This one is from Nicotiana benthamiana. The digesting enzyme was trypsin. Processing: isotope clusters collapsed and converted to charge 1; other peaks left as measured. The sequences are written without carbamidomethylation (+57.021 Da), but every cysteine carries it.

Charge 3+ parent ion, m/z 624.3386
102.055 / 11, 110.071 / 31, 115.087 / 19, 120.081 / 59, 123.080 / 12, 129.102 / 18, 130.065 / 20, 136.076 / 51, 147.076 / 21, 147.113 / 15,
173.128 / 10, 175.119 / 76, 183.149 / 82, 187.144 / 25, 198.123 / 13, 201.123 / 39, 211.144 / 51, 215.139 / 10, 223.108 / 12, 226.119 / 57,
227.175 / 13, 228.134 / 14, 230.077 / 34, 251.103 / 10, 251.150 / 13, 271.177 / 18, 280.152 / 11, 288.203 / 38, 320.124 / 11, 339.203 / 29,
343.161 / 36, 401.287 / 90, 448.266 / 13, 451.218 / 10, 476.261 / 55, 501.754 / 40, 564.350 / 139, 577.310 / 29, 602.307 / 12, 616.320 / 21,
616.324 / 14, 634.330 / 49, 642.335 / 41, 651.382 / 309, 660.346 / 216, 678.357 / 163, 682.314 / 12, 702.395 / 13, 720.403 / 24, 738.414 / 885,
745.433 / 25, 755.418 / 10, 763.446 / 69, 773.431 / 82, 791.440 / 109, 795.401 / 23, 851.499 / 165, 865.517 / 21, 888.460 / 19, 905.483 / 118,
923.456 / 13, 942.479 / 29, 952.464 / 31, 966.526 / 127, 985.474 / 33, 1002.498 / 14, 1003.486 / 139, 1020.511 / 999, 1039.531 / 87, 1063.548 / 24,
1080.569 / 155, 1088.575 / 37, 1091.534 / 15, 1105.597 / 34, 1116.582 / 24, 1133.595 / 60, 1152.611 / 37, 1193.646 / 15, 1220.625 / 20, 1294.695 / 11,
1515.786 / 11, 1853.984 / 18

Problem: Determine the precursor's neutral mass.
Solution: 1869.994 Da, from (m/z − 1.00728) × 3.

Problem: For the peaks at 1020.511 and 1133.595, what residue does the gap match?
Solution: A gap of 113.084 fits leucine or isoleucine (L/I), residue mass 113.084.

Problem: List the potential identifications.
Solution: PQLHTTINDLSSYLLR
Confidence: confident

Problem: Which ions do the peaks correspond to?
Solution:
H immonium 110.071
Y immonium 136.076
internal LS-CO 173.128
y1 175.119
internal TI-CO 187.144
a2 198.123
internal LS 201.123
internal TI 215.139
internal SY-CO 223.108
b2 226.119
internal LL 227.175
internal IN 228.134
internal ND 230.077
internal SY 251.103
internal LH 251.150
y2-NH3 271.177
b5-H2O²⁺ 280.152
y2 288.203
b3 339.203
internal IND 343.161
y3 401.287
a4 448.266
internal LSSY 451.218
b4 476.261
b9-H2O²⁺ 501.754
y4 564.350
b5 577.310
b11-NH3²⁺ 602.307
y5 651.382
b6-H2O 660.346
b6 678.357
y6-H2O 720.403
y6 738.414
a7 763.446
b7-H2O 773.431
b7 791.440
y7 851.499
b8-NH3 888.460
b8 905.483
y8 966.526
b9-H2O 1002.498
b9-NH3 1003.486
b9 1020.511
y9-NH3 1063.548
y9 1080.569
a10 1105.597
b10 1133.595
y10 1193.646
b11 1220.625
y11 1294.695
y13-NH3 1515.786

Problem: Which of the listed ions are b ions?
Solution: b2, b3, b4, b5, b6, b7, b8, b9, b10 and b11.

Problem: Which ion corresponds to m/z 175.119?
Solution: m/z 175.119 is y1: the last residue (R), charge 1+.